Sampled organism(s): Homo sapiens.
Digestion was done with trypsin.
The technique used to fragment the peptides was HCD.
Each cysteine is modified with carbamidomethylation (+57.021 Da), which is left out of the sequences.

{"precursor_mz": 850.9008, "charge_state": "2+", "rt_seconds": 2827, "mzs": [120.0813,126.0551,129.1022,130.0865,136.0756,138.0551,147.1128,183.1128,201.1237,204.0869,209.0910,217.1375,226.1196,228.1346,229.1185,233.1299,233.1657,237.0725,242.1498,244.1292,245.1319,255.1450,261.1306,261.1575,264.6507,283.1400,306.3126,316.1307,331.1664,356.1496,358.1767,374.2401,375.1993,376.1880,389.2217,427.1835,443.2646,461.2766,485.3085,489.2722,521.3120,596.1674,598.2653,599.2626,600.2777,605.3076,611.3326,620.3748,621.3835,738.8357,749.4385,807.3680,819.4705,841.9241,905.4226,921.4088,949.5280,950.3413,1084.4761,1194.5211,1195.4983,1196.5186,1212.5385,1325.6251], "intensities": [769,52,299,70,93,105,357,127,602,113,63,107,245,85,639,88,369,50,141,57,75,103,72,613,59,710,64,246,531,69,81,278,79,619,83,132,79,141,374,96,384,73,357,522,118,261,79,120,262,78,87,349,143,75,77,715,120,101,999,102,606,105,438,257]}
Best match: N(deam)LFLQYNSDNNMVK
Confidence: 99%
Modified residues: deamidation on N1; Molecular formula: C74H113N19O25S; Share of listed intensity explained: 53%; Source protein: Retinoic acid early transcript 1E (RAET1E, Q8TD07); Protein positions: 59-72; Organism: Homo sapiens; Order not shown by the fragments: N1-L2, S8-D9, N10-V13
Explained peaks: {"y9+": 1084.4761, "F immonium": 120.0813, "y8+": 921.4088, "b2+": 229.1185, "b3+": 376.1880, "y10-NH3+": 1195.4983, "a2+": 201.1237, "y10+": 1212.5385, "y1+": 147.1128, "y10-NH3++": 598.2653, "y7+": 807.3680, "y1-H2O+": 129.1022, "y5+": 605.3076, "y11+": 1325.6251, "int. LQ": 242.1498, "a4+": 461.2766, "y10-H2O+": 1194.5211, "b4+": 489.2722, "Y immonium": 136.0756, "int. FLQ": 389.2217, "b3-H2O+": 358.1767, "y1-NH3+": 130.0865}